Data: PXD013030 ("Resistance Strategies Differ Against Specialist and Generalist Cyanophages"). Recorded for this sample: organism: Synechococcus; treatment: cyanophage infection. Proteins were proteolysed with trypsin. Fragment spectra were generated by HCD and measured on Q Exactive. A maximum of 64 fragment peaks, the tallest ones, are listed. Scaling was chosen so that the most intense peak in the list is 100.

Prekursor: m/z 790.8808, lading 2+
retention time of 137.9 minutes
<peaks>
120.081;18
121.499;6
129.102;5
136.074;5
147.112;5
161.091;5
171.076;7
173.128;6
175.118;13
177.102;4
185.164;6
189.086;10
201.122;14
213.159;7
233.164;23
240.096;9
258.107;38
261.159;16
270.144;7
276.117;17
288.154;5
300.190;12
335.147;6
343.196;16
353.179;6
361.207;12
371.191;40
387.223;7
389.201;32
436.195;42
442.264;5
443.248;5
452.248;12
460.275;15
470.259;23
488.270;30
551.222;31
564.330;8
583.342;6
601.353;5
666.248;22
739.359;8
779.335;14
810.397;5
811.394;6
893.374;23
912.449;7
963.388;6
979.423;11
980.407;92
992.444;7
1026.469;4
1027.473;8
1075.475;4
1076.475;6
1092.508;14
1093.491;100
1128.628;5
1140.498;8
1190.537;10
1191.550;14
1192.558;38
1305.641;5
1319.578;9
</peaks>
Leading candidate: TSSLVISNLDN[+0.9840]TC[+57.0215]R
Certainty: firm
Theoretical neutral mass: 1579.7512 Da
Explained intensity: 73%
Neutral mass: 1579.747 Da
Assigned peaks:
  161.091 a2
  171.076 b2-H2O
  173.128 internal SL-CO
  175.118 y1
  185.164 internal LV-CO
  189.086 b2
  201.122 internal SL
  213.159 internal LV
  258.107 b3-H2O
  270.144 internal SSL-H2O
  276.117 b3
  288.154 internal SSL
  300.190 internal SLV
  335.147 y2
  361.207 a4
  371.191 b4-H2O
  387.223 internal SSLV
  389.201 b4
  436.195 y3
  460.275 a5
  470.259 b5-H2O
  488.270 b5
  551.222 y4
  583.342 b6-H2O
  601.353 b6
  666.248 y5
  779.335 y6
  893.374 y7
  963.388 y8-NH3
  980.407 y8
  1075.475 y9-H2O
  1076.475 y9-H2O isotope
  1093.491 y9
  1192.558 y10
  1305.641 y11